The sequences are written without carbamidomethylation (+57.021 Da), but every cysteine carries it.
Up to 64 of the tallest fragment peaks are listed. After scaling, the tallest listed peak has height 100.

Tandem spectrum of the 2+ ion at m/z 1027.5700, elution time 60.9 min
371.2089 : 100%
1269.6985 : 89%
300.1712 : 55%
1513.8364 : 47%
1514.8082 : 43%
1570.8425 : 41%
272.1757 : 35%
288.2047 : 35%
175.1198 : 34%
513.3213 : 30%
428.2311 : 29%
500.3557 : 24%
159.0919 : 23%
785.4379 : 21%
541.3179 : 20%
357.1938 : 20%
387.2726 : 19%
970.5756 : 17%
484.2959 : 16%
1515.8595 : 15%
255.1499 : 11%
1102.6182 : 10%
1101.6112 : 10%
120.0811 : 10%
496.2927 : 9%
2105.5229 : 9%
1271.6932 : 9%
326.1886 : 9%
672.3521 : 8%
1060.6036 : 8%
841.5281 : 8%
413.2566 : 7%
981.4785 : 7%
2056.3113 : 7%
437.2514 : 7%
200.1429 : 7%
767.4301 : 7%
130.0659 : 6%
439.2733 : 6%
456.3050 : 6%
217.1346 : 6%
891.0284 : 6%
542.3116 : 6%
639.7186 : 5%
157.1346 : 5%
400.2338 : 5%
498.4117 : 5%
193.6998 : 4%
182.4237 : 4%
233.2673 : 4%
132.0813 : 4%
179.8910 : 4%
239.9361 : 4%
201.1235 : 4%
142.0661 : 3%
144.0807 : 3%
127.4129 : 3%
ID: WLALGPFPAMENQVLVIR [secure]
Modified residues: none
Calculated mass: 2053.1183 Da
Mass error: +3.5 ppm
Species: Homo sapiens
Observed mass: 2053.125 Da
Assigned peaks: Imm-F 120.0811, Imm-W 159.0919, y1 175.1198, a2 272.1757, y2 288.2047, b2 300.1712, b3 371.2089, y3 387.2726, b4 484.2959, y4 500.3557, a5 513.3213, b5 541.3179, y9-18^2+ 542.3116, b7-18 767.4301, b7 785.4379, y7 841.5281, y8 970.5756, y9 1101.6112, y9 iso1 1102.6182, y11 1269.6985, y13 1513.8364, y14 1570.8425

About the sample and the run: Sample species: Homo sapiens. Fragmentation type: HCD.